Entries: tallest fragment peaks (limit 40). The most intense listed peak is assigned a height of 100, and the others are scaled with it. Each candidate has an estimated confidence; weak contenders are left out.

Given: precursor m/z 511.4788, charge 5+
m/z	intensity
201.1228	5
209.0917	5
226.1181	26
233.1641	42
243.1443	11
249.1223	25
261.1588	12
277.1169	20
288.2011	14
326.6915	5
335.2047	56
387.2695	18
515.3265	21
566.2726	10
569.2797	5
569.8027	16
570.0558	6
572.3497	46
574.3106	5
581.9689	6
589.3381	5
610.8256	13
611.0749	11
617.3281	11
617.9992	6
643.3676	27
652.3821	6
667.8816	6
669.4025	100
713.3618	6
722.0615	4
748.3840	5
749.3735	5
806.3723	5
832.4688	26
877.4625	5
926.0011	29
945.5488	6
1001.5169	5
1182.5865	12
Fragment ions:
201.1228: internal LS
233.1641: a2+
243.1443: b2-H2O+
249.1223: internal FE-CO
261.1588: b2+
277.1169: internal FE
288.2011: y2+
326.6915: y6-NH3++
335.2047: y6++
387.2695: y3+
515.3265: y4+
566.2726: internal PMLSH
572.3497: y5+
617.3281: internal PDKIY
643.3676: y11++
652.3821: y6-NH3+
669.4025: y6+
722.0615: y19+++
832.4688: y7+
877.4625: y15++
926.0011: y16++
945.5488: y8+
Putative peptide: IFEANKPMLSHPDKIYPGQVLR
Match probability: 99%
Also possible: none close
Modifications: none; Elemental formula: C117H185N31O31S; Monoisotopic mass: 2552.3573 Da; Source protein: Potassium binding protein Kbp (PA5178, Q9HU11); Taxon: Pseudomonas aeruginosa; Observed mass: 2552.358 Da; Order not fixed by the main ion series: I1-F2, A4-K6, M8-H11, P12-K14, L21-R22

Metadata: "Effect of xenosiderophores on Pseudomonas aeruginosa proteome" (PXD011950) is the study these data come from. The material is from Pseudomonas aeruginosa PAO1. Sample details: strain: PAO1; material: cell lysate; medium: iron-starvation medium. The protease here was trypsin. MS/MS acquired on Q Exactive.